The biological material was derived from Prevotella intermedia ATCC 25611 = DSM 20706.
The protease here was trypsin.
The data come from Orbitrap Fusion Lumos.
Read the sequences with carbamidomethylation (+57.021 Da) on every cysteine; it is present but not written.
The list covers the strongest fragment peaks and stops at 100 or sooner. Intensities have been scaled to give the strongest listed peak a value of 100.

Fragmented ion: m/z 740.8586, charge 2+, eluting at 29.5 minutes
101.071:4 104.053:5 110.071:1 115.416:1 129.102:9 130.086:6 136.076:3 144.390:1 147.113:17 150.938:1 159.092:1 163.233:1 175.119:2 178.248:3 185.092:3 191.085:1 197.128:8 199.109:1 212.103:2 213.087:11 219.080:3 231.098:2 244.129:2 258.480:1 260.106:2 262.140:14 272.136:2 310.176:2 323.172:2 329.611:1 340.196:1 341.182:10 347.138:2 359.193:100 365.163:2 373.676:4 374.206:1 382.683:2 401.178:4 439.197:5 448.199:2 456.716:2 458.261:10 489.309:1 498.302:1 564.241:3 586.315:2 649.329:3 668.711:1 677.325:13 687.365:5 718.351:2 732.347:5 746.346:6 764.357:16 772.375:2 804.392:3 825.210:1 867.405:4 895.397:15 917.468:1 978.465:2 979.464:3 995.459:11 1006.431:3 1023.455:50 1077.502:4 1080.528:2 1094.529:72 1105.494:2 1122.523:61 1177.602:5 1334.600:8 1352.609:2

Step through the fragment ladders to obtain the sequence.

Precursor m/z 740.8586, charge 2+, neutral mass 1479.703 Da.

y ladder, starting at 19.018 for water plus a proton, read from the C-terminus:
y1 147.113: +128.095 = K
y2 262.140: +115.027 = D
y3 359.193: +97.053 = P
y4 458.261: +99.068 = V
y5 586.315: +128.054 = Q
y7 804.392: +218.077 = maybe A + M(+15.99), or M + S; order not shown
y8 917.468: +113.076 = L/I
The gap from the last y ion to the whole peptide (MH+) is 563.24, which corresponds to a gap, left open

Start at 1.007 (a proton) and follow the b series from the N-terminus:
b2 272.136: +271.129 = maybe D + R; order not shown
b3 401.178: +129.042 = E
b4 564.241: +163.063 = Y
b5 677.325: +113.084 = L/I
b6 764.357: +87.032 = S
b7 895.397: +131.040 = M
b8 1023.455: +128.058 = Q
b9 1122.523: +99.068 = V
b11 1334.600: +212.077 = maybe D + P; order not shown
MH+ minus water minus the last b ion: 128.10 = K

Putting the steps together: [gap 271.129]EYLSMQVPDK. This is not a full sequence. Any L could be I.

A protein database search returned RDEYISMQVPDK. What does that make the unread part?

271.129: RD, 271.128 by calculation
Calculated mass 1479.703 Da; observed 1479.703 Da.

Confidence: 99%
Fragment annotation: y(3) 359.193, a(9) 1094.529, b(9) 1122.523, b(8) 1023.455, y(1) 147.113, b(6) 764.357, b(7) 895.397, y(2) 262.140, b(5) 677.325, internal PD 213.087, a(8) 995.459, y(4) 458.261, y(3)-H2O 341.182, y(1)-H2O 129.102, b(11) 1334.600, internal VP 197.128, y(1)-NH3 130.086, b(6)-H2O 746.346, b(7)-H2O^2+ 439.197, precursor-NH3^2+ 732.347, M immonium 104.053, Q immonium 101.071, a(7) 867.405, b(3) 401.178, b(6)-H2O^2+ 373.676, y(7) 804.392, internal PD-CO 185.092, b(4) 564.241, Y immonium 136.076, b(8)-NH3 1006.431, a(5) 649.329, internal SM 219.080, internal SMQ 347.138, internal MQ 260.106, b(9)-NH3 1105.494, b(2) 272.136, y(2)-H2O 244.129, b(7)^2+ 448.199, y(5) 586.315, b(6)^2+ 382.683, y(8) 917.468, internal SM-CO 191.085